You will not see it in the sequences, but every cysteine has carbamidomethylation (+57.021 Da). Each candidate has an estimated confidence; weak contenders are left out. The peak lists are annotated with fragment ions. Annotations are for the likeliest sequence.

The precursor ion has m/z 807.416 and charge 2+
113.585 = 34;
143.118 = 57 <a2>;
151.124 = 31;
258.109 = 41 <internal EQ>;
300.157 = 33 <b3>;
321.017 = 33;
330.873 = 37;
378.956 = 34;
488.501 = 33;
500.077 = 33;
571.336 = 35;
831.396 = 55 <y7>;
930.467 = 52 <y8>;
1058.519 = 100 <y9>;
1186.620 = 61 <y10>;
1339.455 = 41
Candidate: AVEQKQVAQQEAER
Probability: 90%
Other possibilities: n/a
Chemical formula: C66H112N22O25
Intensity explained: 56%
From protein: Prohibitin-3, mitochondrial (PHB3, O04331)
Species: Arabidopsis thaliana
Measured neutral mass: 1612.817 Da
Order taken from the database: A1-E3, A8-R14

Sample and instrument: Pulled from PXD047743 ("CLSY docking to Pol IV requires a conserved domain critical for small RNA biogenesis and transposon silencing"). The biological source of the sample is Arabidopsis thaliana. Experimental condition: material: flowers, immunoprecipitated. Protein cleavage by trypsin. Instrument for these spectra: Q Exactive.